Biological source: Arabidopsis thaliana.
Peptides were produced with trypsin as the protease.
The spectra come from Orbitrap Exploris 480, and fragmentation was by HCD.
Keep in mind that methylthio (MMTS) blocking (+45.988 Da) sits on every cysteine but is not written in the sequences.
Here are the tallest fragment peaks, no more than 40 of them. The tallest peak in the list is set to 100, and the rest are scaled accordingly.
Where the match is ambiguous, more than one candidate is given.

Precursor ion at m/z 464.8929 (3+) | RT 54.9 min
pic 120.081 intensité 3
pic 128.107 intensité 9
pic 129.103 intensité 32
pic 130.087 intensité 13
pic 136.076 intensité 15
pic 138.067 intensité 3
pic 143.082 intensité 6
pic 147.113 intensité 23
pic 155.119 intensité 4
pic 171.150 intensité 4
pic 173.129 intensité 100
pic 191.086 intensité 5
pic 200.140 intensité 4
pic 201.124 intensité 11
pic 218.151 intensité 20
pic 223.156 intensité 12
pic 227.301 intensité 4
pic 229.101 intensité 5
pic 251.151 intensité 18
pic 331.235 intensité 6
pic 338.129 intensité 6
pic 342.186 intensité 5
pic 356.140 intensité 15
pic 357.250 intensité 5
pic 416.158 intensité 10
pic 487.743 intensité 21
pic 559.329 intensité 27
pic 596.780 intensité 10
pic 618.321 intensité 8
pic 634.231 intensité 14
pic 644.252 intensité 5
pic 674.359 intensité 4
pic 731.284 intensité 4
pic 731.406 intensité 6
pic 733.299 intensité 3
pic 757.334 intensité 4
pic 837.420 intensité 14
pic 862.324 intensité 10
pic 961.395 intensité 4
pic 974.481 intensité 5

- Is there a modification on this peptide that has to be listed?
  Modifications to report: none.

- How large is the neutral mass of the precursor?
  A neutral mass of 1391.657 Da follows from (m/z − 1.00728) × 3.

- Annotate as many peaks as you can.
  {"129.103": "y1-H2O", "130.087": "y1-NH3", "136.076": "Imm-Y", "147.113": "y1", "173.129": "a2", "200.140": "y2-H2O", "201.124": "b2", "218.151": "y2", "229.101": "internal PM", "331.235": "y3", "338.129": "internal SMH-H2O", "342.186": "internal PMI", "356.140": "internal SMH", "416.158": "internal HYD", "487.743": "y8 2+", "559.329": "y5", "596.780": "y10 2+", "674.359": "y6", "837.420": "y7", "974.481": "y8"}

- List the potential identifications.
  * TVSMHYDPMIAK	0.99

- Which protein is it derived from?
  Methylcrotonoyl-CoA carboxylase subunit alpha, mitochondrial (MCCA, Q42523), residues 415 to 426; number of other genes with the same peptide: 2.

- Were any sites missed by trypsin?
  No site was missed.